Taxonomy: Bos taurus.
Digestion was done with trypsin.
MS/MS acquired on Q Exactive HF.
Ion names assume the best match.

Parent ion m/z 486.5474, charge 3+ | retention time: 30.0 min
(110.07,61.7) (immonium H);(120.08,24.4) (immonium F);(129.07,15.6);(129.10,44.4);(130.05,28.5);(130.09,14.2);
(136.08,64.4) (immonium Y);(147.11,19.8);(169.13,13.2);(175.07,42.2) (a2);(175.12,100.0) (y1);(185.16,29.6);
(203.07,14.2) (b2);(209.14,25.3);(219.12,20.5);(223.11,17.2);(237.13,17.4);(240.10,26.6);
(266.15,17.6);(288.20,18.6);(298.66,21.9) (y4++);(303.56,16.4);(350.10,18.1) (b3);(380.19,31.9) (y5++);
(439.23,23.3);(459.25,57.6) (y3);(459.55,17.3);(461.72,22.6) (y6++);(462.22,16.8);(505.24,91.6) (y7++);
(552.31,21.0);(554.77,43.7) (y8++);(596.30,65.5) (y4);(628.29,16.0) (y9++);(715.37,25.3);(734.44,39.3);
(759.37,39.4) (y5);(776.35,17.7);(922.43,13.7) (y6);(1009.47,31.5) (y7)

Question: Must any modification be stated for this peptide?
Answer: Yes, namely oxidation on M3.

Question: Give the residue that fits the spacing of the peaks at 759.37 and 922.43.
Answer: Measured gap 163.06 versus residue mass 163.06: a match to tyrosine (Y).

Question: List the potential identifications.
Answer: DSM[Oxidation]VSYYHFHR [99%]

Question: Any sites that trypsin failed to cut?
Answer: None present.